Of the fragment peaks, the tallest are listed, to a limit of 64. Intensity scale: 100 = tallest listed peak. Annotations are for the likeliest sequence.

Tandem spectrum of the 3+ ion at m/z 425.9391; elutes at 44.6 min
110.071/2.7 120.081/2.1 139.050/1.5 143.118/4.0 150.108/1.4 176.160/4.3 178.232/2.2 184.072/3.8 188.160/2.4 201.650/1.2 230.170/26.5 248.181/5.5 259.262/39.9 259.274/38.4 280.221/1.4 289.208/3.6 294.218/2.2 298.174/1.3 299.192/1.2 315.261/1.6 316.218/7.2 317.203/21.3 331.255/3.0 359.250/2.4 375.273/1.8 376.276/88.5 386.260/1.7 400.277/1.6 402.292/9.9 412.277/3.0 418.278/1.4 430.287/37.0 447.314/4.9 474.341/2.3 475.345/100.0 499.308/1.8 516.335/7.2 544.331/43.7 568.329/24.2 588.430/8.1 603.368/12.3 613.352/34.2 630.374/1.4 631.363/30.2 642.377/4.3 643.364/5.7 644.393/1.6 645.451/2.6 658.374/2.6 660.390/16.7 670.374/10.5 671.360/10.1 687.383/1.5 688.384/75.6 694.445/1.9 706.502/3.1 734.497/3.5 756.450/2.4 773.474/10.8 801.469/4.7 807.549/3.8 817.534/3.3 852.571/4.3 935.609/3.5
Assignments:
475.345,y2
376.276,y1
688.384,b5
544.331,b3
430.287,b2
613.352,b4-H2O
631.363,b4
230.170,tag ion
317.203,b1
660.390,a5
603.368,a4
773.474,a6
670.374,b5-H2O
671.360,b5-NH3
402.292,a2
588.430,y3
516.335,a3
801.469,b6
289.208,a1
412.277,b2-H2O
645.451,y4
359.250,y1-NH3
Peptide matches:
#1 (tmt)-SLNSGIVK(tmt) (99%)
Molecular formula: C51[13C]8H104N12[15N]2O16 | Precursor error: -0.7 ppm | Cleavages seen: 7 of 7 | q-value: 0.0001 | Source protein: Pyruvate kinase (pyk, P80885) | Residues: 439-446 | Taxon: Bacillus subtilis

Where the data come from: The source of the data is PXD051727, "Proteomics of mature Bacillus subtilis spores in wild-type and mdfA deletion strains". The sample derives from Bacillus subtilis PY79. Proteolytic enzyme: trypsin. Source instrument: Orbitrap Fusion.